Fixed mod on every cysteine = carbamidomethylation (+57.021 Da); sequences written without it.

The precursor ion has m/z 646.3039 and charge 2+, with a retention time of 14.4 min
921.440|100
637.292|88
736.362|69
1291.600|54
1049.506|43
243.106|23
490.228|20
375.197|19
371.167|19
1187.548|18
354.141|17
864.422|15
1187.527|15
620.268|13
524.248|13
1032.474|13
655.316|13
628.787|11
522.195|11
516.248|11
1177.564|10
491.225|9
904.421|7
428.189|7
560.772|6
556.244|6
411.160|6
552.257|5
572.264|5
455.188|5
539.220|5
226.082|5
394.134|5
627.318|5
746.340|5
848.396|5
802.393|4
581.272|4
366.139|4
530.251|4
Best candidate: NGAQGQVFDGGNK
Estimated probability: 99%
PTMs: none; Formula: C53H82N18O20; Theoretical neutral mass: 1290.5953 Da; Precursor mass error: -1.6 ppm; Share of listed intensity explained: 84%; Backbone bonds with an ion: 9 of 12; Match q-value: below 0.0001; Source protein: Peptidase M1 membrane alanine aminopeptidase domain-containing protein (SAMN05444388_104142, A0A1M5MDU4)
Marked peaks:
226.082 → b3-NH3
243.106 → b3
354.141 → b4-NH3
371.167 → b4
375.197 → y4
411.160 → b5-NH3
428.189 → b5
490.228 → y5
516.248 → y10-H2O²⁺
539.220 → b6-NH3
552.257 → y11-NH3²⁺
556.244 → b6
560.772 → y11²⁺
620.268 → y6-NH3
627.318 → a7
637.292 → y6
655.316 → b7
736.362 → y7
802.393 → b8
864.422 → y8
904.421 → y9-NH3
921.440 → y9
1032.474 → y10-NH3
1049.506 → y10
1177.564 → y12
1291.600 → p

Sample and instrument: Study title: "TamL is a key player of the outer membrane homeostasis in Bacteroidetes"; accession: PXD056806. The sample was sourced from Flavobacterium johnsoniae. The peptides come from proteins digested with trypsin. The instrument was timsTOF Pro.